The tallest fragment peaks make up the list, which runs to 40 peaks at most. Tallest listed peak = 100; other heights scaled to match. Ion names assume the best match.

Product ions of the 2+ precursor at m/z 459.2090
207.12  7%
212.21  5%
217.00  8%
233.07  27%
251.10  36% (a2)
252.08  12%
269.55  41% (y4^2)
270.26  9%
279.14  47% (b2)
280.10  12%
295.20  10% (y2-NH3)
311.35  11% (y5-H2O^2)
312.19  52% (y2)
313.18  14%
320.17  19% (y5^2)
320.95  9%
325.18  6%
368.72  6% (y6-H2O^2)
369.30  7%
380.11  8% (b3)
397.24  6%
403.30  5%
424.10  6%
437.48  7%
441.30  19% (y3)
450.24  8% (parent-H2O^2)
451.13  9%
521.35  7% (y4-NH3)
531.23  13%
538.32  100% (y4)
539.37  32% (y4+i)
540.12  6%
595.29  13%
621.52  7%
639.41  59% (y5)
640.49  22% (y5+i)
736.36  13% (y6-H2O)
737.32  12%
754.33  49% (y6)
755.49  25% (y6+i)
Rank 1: YDTPEHR - 99%
Calculated monoisotopic mass: 916.4039 Da | Mass error: -0.5 ppm | Bonds covered: 5 of 6

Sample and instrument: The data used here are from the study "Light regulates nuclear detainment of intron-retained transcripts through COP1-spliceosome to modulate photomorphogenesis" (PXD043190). The origin of the sample is Arabidopsis thaliana. Recorded for this sample: genotype: DCS6 overexpression (YFP tag); treatment: immunoprecipitation bait DCS6 (YFP tag). Protease: trypsin. Data were collected with HCD fragmentation on Orbitrap Fusion. Fragment masses are of low resolution, good to about 0.5 m/z.